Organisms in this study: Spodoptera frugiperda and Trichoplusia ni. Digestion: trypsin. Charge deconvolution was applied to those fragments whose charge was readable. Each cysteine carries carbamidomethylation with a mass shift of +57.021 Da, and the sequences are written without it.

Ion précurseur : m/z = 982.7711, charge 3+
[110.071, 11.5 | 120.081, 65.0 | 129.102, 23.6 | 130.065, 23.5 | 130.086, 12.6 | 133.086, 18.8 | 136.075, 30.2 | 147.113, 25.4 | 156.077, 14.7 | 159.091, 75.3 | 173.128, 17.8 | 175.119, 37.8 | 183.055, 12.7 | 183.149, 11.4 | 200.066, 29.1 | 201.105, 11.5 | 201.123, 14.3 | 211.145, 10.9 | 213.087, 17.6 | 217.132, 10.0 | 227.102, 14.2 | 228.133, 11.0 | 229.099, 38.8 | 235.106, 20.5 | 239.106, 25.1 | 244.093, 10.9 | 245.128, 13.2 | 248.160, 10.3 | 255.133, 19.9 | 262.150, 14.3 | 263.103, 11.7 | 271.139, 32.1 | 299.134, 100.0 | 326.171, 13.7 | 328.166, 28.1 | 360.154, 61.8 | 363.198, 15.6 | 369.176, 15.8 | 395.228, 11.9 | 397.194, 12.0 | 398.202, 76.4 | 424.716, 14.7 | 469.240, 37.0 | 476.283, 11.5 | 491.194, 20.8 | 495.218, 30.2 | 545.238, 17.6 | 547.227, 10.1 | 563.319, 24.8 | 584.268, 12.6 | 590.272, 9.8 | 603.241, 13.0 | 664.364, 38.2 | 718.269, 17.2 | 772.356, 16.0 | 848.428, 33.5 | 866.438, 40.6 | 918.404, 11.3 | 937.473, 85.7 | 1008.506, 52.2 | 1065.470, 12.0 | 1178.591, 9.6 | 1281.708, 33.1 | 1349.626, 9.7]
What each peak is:
120.081: imm. F
159.091: imm. W
173.128: internal SI-CO
175.119: y1
201.105: internal PM-CO
201.123: internal SI
213.087: internal DP
229.099: internal PM
235.106: a2
244.093: internal DQ
245.128: y2-NH3
262.150: y2
263.103: b2
328.166: internal PMV
360.154: b3
363.198: y3
424.716: y7-H2O 2+
469.240: y8 2+
476.283: y4
491.194: b4
563.319: y5
590.272: b5
603.241: internal PFDQD
664.364: y6
718.269: internal PFDQDD
772.356: b7-H2O
848.428: y7-H2O
866.438: y7
937.473: y8
1008.506: y9
Matches:
1) DFPMVSIEDPFDQDDWAAW(+15.99)TSLTSR as its M+1 isotope - fairly confident, 95%
Modified residues: oxidation on W19 | Precursor neutral mass: 2945.291 Da (M+1 peak) | Order taken from the database: D1-F2, S6-W16